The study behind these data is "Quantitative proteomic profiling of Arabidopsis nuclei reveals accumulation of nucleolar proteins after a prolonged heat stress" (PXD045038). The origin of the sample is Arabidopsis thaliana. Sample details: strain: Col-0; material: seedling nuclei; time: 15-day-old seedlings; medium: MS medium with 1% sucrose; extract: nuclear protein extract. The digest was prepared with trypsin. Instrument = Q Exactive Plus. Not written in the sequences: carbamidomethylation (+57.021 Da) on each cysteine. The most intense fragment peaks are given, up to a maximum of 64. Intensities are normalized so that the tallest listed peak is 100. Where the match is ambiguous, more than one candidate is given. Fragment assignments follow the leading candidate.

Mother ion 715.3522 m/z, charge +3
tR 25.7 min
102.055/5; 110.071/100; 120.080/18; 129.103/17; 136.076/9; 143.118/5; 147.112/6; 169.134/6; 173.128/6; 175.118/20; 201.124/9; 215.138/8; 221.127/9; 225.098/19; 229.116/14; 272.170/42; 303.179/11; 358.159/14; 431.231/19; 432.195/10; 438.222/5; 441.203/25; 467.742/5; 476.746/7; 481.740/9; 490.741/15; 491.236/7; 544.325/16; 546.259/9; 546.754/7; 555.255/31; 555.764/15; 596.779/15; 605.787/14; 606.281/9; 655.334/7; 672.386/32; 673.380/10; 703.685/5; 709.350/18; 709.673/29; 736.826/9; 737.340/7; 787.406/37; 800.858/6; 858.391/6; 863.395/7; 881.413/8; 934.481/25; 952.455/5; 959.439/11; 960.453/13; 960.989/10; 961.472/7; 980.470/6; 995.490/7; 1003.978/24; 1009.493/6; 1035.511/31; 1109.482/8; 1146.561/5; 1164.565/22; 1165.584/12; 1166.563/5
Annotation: 175.118 y1 | 303.179 y2 | 431.231 y3 | 544.325 y4 | 672.386 y5 | 787.406 y6 | 934.481 y7 | 467.742 y7++ | 1035.511 y8 | 1164.565 y9 | 1003.978 y18++ | 225.098 b2 | 438.222 b4 | 881.413 b9 | 441.203 b9++ | 980.470 b10 | 490.741 b10++ | 555.255 b11++ | 605.787 b12++ | 736.826 b14++ | 800.858 b15++ | 1146.561 y9-H2O | 995.490 y18-NH3++ | 863.395 b9-H2O | 432.195 b9-H2O++ | 481.740 b10-H2O++ | 546.259 b11-H2O++ | 546.754 b11-NH3++ | 596.779 b12-H2O++ | 709.350 precursor-H2O+++ | 709.673 precursor-NH3+++ | 173.128 internal TV-CO | 201.124 internal TV | 229.116 internal VE | 102.055 Imm-E | 110.071 Imm-H | 120.080 Imm-F
Likeliest peptide: HSGRPGGMTVETFDQLQQR, probability 99%
Modifications: none; Theoretical neutral mass: 2143.0229 Da; Error: +5.5 ppm; Share of listed intensity explained: 71%; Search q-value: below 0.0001; Neutral mass: 2143.035 Da; Order not shown by the fragments: G3-R4, P5-T9